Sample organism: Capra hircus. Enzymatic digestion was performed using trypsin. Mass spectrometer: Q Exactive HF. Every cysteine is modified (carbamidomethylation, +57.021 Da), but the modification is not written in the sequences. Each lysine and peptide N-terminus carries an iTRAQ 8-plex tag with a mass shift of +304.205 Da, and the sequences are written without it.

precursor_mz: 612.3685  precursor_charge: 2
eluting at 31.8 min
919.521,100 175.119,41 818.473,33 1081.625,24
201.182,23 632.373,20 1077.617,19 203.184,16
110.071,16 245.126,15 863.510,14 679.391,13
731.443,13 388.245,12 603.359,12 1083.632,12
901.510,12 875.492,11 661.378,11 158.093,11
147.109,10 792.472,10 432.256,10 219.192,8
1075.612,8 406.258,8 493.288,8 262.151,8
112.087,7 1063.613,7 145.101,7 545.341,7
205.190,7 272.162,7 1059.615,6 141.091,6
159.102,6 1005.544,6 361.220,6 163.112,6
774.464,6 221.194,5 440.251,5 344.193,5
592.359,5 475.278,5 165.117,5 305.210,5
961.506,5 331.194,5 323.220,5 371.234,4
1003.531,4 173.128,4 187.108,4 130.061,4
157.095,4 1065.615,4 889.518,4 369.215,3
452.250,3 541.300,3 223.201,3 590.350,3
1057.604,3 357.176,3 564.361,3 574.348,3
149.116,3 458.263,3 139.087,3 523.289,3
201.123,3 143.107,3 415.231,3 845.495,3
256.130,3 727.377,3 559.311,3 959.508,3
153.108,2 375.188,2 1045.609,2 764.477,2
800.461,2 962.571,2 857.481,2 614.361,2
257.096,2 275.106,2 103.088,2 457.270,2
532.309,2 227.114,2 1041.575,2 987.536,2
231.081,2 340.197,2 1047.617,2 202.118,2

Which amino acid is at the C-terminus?
Arginine [R].

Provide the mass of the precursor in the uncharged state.
The m/z less the proton mass (1.00728), all multiplied by 2, is 1222.722 Da.

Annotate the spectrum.
175.119 = y1, 262.151 = y2, 361.220 = y3, 432.256 = y4, 545.341 = y5, 632.373 = y6, 731.443 = y7, 818.473 = y8, 406.258 = b1, 493.288 = b2, 592.359 = b3, 679.391 = b4, 792.472 = b5, 863.510 = b6, 962.571 = b7, 158.093 = y1-NH3, 245.126 = y2-NH3, 344.193 = y3-NH3, 415.231 = y4-NH3, 614.361 = y6-H2O, 800.461 = y8-H2O, 475.278 = b2-H2O, 574.348 = b3-H2O, 661.378 = b4-H2O, 774.464 = b5-H2O, 845.495 = b6-H2O, 564.361 = a3, 764.477 = a5, 603.359 = precursor-H2O(2+), 272.162 = internal-SLA, 112.087 = imm(R-NH3)

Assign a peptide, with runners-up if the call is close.
TSVSLAVSR, probability 99%

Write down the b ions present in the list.
b1, b2, b3, b4, b5, b6 and b7.

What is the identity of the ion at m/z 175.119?
The peak at m/z 175.119 is y1: the last residue (R), charge 1+.

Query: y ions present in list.
y1, y2, y3, y4, y5, y6, y7 and y8.

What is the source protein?
Clathrin adaptor alpha/beta/gamma-adaptin appendage Ig-like subdomain domain-containing protein (A0A8C2S8R7), residues 351 to 359; the same sequence is also encoded elsewhere (other genes: 6).